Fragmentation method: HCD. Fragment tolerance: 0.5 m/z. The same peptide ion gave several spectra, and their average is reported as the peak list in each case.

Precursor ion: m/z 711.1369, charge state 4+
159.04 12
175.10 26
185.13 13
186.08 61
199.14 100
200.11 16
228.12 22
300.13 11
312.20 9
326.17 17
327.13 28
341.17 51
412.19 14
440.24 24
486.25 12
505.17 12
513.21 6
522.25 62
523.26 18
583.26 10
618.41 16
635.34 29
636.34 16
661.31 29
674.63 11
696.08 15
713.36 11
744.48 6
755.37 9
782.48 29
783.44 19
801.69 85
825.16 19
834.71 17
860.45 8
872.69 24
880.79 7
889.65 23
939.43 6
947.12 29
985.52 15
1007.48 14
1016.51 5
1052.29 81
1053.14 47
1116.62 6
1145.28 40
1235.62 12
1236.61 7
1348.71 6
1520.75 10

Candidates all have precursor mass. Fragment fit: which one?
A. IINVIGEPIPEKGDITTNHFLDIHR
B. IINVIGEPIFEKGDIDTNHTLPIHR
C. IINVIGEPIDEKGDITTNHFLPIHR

Answer C: IINVIGEPIDEKGDITTNHFLPIHR. How many b and y ions does each candidate match? 15 for A, 16 for B and 24 for C.

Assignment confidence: very high, 99%
Peak identities:
ion	m/z
y1	175.10
a2	199.14
y2	312.20
b3	341.17
b4	440.24
y4-NH3	505.17
y4	522.25
y4 iso1	523.26
y10++ or y5-NH3	618.41
y5	635.34
y5 iso1	636.34
b12++	661.31
y6	782.48
y6 iso1	783.44
y21+++	801.69
y14++	825.16
y22+++	834.71
y23+++	872.69
y15++	889.65
y16++	947.12
y8-NH3	1016.51
y18++	1052.29
y20++	1145.28
y10	1235.62
y10 iso1	1236.61
y11	1348.71
y13	1520.75